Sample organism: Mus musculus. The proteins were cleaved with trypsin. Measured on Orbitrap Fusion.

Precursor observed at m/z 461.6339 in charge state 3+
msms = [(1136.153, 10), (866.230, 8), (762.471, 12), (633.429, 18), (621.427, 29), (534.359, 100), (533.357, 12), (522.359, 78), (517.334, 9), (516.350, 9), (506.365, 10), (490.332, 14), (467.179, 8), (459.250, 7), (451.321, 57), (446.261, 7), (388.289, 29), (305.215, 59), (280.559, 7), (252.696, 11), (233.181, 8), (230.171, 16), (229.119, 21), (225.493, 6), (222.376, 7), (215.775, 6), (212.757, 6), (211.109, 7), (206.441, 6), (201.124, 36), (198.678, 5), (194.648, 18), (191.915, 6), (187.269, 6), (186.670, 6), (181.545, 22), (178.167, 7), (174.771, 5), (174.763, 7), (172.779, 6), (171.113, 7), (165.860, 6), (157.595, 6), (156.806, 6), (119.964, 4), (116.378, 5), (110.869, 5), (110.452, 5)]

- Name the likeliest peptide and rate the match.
  TK(tmtpro)VEVAK(tmtpro) (99%)

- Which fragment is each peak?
  534.359: b(2), 522.359: y(2), 305.215: cleaved tag, 451.321: y(1), 201.124: internal-VE-CO, 621.427: y(3), 229.119: internal-VE, 633.429: b(3), 762.471: b(4), 506.365: a(2), 516.350: b(2)-H2O, 517.334: b(2)-NH3, 211.109: internal-VE-H2O, 171.113: internal-VA

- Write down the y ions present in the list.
  y1, y2 and y3.

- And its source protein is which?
  PRKCA-binding protein (Pick1, Q62083), residues 82 to 88; the same sequence is also encoded elsewhere (other genes: 1).

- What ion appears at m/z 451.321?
  m/z 451.321: y(1), the last residue (K), charge 1+.